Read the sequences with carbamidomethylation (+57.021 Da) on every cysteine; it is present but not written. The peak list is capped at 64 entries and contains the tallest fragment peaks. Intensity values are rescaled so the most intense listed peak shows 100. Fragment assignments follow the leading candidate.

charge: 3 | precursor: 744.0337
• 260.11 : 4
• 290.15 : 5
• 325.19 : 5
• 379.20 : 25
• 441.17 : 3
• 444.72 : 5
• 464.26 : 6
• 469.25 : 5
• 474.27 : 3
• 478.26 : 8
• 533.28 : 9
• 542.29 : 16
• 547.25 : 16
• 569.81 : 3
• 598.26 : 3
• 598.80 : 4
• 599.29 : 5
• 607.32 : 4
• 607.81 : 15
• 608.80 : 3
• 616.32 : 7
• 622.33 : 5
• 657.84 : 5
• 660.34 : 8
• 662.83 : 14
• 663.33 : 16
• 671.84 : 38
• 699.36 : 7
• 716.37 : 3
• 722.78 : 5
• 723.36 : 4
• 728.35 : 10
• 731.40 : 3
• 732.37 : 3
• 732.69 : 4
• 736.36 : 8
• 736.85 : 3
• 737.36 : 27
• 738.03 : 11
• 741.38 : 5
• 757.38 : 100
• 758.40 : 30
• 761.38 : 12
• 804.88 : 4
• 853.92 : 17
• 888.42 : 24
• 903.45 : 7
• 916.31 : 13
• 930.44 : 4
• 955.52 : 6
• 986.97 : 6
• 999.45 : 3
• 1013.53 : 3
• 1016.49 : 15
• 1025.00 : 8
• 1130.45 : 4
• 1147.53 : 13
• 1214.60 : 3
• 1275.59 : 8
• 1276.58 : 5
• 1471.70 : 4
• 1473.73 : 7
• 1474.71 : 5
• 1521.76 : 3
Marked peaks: [(290.15, "y(2)"), (547.25, "y(5)"), (660.34, "y(6)"), (757.38, "y(7)"), (379.20, "y(7)(2+)"), (888.42, "y(8)"), (444.72, "y(8)(2+)"), (1016.49, "y(9)"), (1147.53, "y(10)"), (1275.59, "y(11)"), (1471.70, "y(13)"), (736.36, "y(13)(2+)"), (804.88, "y(14)(2+)"), (930.44, "y(16)(2+)"), (986.97, "y(17)(2+)"), (622.33, "b(5)"), (955.52, "b(8)"), (478.26, "b(8)(2+)"), (542.29, "b(9)(2+)"), (1214.60, "b(10)"), (607.81, "b(10)(2+)"), (671.84, "b(11)(2+)"), (1473.73, "b(12)"), (737.36, "b(12)(2+)"), (999.45, "y(9)-NH3"), (741.38, "b(6)-H2O"), (469.25, "b(8)-H2O(2+)"), (533.28, "b(9)-H2O(2+)"), (598.80, "b(10)-H2O(2+)"), (599.29, "b(10)-NH3(2+)"), (662.83, "b(11)-H2O(2+)"), (663.33, "b(11)-NH3(2+)"), (728.35, "b(12)-H2O(2+)"), (738.03, "parent-H2O(3+)"), (260.11, "internal QM"), (325.19, "internal PVQ")]
Peptide matches: {"EKLNHHPVQMQMPIGAEDR": "confident"}
PTMs: none
Molecular formula: C94H152N30O29S2
Mass error: +0.4 ppm
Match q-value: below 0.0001
Protein's organism: Myxococcus xanthus

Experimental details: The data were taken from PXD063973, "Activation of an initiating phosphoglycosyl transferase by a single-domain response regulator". Source species: Myxococcus xanthus DK 1622. Recorded for this sample: strain: DK1622 background; material: cells. Digestion enzyme: trypsin. Instrument = Orbitrap Exploris 480; fragmentation = HCD.